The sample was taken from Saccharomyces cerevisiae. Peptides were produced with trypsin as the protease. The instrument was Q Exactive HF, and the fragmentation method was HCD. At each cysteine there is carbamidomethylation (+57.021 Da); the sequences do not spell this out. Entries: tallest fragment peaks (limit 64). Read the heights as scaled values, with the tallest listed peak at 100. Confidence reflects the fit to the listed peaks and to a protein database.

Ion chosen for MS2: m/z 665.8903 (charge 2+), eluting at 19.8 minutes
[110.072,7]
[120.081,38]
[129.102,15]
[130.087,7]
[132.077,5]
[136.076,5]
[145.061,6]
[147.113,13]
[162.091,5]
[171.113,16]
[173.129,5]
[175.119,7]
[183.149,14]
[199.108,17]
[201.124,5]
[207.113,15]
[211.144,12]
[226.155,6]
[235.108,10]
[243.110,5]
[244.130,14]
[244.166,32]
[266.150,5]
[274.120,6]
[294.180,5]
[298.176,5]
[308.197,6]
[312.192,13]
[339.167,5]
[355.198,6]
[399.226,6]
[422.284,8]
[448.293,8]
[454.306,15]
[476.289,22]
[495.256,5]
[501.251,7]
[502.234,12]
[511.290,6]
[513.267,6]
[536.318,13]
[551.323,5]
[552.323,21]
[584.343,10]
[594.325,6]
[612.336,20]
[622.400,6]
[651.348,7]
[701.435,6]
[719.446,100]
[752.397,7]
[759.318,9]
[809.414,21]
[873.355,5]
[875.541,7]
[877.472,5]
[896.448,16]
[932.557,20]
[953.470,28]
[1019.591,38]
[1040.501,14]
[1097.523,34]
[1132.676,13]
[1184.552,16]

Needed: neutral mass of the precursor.
(m/z − 1.00728) × 2 = 1329.766 Da.

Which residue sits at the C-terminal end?
Lysine, symbol K.

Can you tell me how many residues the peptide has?
The peptide has 14 residues.

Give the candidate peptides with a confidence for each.
1. TPLSGGVPPAPLPK	99%

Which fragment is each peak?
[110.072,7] ?
[120.081,38] ?
[129.102,15] y1-H2O+
[130.087,7] y1-NH3+
[132.077,5] ?
[136.076,5] ?
[145.061,6] int. SG
[147.113,13] y1+
[162.091,5] ?
[171.113,16] a2+
[173.129,5] int. LS-CO
[175.119,7] ?
[183.149,14] int. PL-CO
[199.108,17] b2+
[201.124,5] int. LS
[207.113,15] ?
[211.144,12] int. PL
[226.155,6] y2-H2O+
[235.108,10] ?
[243.110,5] ?
[244.130,14] ?
[244.166,32] y2+
[266.150,5] int. PPA
[274.120,6] ?
[294.180,5] b3-H2O+
[298.176,5] int. PLS
[308.197,6] int. PLP
[312.192,13] b3+
[339.167,5] ?
[355.198,6] int. PLSG
[399.226,6] b4+
[422.284,8] ?
[448.293,8] ?
[454.306,15] y4+
[476.289,22] int. PPAPL
[495.256,5] b6-H2O+
[501.251,7] ?
[502.234,12] ?
[511.290,6] int. PLSGGV
[513.267,6] b6+
[536.318,13] ?
[551.323,5] ?
[552.323,21] ?
[584.343,10] a7+
[594.325,6] b7-H2O+
[612.336,20] b7+
[622.400,6] y6+
[651.348,7] ?
[701.435,6] ?
[719.446,100] y7+
[752.397,7] ?
[759.318,9] ?
[809.414,21] ?
[873.355,5] ?
[875.541,7] y9+
[877.472,5] b10+
[896.448,16] ?
[932.557,20] y10+
[953.470,28] ?
[1019.591,38] y11+
[1040.501,14] ?
[1097.523,34] ?
[1132.676,13] y12+
[1184.552,16] ?

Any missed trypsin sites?
No, none.

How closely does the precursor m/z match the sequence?
Error in ppm: +0.3 (calculated m/z 665.8901).

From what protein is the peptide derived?
Protein transport protein SEC31 (SEC31, P38968), residues 1050 to 1063.

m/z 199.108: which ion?
That's b2+ at m/z 199.108, in other words the first 2 residues (TP), charge 1+.